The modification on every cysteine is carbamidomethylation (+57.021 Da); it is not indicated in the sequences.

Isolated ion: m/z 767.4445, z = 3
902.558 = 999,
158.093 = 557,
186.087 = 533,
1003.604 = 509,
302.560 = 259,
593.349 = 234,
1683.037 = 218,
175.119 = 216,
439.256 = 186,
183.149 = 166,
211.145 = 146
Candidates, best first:
1) NAGDFLPLLDLKTPIVPAIHR - 90%
PTMs: none | Elemental formula: C107H174N28O28 | Precursor mass error: +2.8 ppm | Matched intensity: 94% | Bond coverage: 6 of 20 | Precursor neutral mass: 2299.312 Da
Peak identities: 158.09 is a2 | 175.12 is y1 | 183.15 is internal LP-CO | 186.09 is b2 | 211.15 is internal LP | 439.26 is internal PLLD | 593.35 is y5 | 902.56 is y8 | 1003.60 is y9 | 1683.04 is y15

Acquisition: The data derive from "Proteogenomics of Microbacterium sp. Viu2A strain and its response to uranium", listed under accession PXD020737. The analysed material came from Microbacterium sp. Sample conditions: strain: Viu2A. Digestion: trypsin. Instrument: Q Exactive HF.